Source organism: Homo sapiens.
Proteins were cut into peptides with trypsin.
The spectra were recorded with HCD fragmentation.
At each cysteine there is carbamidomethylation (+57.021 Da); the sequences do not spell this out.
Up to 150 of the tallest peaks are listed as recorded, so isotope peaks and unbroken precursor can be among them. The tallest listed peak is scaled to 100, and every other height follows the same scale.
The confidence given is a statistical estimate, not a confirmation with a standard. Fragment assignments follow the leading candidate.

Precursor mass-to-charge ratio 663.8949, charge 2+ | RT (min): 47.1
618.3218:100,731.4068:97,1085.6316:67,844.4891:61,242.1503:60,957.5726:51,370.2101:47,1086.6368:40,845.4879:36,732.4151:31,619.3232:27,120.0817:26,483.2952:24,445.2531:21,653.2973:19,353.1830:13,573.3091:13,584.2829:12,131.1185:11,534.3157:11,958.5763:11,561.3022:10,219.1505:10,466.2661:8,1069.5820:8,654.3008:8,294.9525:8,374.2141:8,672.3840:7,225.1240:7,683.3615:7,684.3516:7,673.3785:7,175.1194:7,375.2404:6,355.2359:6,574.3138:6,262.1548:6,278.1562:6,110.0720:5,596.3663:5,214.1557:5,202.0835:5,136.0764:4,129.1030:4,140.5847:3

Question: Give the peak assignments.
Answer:
175.1194 → y1 +R
262.1548 → y2 +S
375.2404 → y3 +L
561.3022 → y5 +GE
618.3218 → y6 +G
731.4068 → y7 +L
844.4891 → y8 +L
957.5726 → y9 +L
1085.6316 → y10 +Q
242.1503 → b2 +LQ
370.2101 → b3 +Q
483.2952 → b4 +L
534.3157 → y10-H2O 2+
225.1240 → b2-NH3
353.1830 → b3-NH3
466.2661 → b4-NH3
214.1557 → a2
355.2359 → int QLL
619.3232 → y6 isotope
732.4151 → y7 isotope
845.4879 → y8 isotope
958.5763 → y9 isotope
1086.6368 → y10 isotope

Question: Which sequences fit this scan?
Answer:
- LQQLLLGGELSR | secure, 99%

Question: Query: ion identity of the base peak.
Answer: The peak at m/z 618.3218 comes from y6, that is, the last 6 residues (GGELSR), charge 1+.

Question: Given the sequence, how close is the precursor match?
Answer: theoretical_mz=663.8906; error=+6.4 ppm.